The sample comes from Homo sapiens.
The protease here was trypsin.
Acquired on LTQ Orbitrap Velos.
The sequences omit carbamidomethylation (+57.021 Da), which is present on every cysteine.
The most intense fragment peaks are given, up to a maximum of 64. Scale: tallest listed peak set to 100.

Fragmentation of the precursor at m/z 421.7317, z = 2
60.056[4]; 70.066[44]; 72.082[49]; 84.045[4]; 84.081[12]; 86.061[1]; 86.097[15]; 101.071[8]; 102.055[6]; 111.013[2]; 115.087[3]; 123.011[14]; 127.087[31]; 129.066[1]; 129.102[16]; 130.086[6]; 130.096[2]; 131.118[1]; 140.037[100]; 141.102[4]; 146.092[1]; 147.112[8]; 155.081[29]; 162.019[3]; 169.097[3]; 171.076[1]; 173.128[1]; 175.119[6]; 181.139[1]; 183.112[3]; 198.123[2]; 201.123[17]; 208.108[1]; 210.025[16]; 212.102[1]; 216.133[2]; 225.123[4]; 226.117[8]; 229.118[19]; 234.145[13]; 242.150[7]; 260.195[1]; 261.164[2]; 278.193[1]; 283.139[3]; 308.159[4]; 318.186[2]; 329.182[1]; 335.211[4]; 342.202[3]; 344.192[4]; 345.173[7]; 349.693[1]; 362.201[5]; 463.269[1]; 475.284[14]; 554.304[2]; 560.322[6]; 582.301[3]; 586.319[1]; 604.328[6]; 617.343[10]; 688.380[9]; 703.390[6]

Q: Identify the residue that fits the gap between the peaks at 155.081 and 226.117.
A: The gap amounts to 71.036; the matching residue is alanine (A) at residue mass 71.037.

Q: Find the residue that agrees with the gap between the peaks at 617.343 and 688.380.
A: The two peaks differ by 71.037; this matches alanine (A), residue mass 71.037.

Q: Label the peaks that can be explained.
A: 181.139 is y1 | 278.193 is y2 | 335.211 is y3 | 463.269 is y4 | 560.322 is y5 | 617.343 is y6 | 688.380 is y7 | 155.081 is b2 | 226.117 is b3 | 283.139 is b4 | 261.164 is y2-NH3 | 318.186 is y3-NH3 | 208.108 is b3-H2O | 127.087 is a2 | 198.123 is a3 | 70.066 is imm. P | 84.045 is imm. Q-NH3 | 101.071 is imm. Q

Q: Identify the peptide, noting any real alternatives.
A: GPAGPQGPR(+6), probability 0.99

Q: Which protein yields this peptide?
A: Collagen alpha-1(I) chain (COL1A1, P02452), residues 1085 to 1093.

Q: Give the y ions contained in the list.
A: y1, y2, y3, y4, y5, y6 and y7.

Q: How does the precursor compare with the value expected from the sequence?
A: We calculate m/z 421.7324, so the error is -1.6 ppm.

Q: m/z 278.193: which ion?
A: Assignment for m/z 278.193: y2, i.e. the last 2 residues (PR), charge 1+.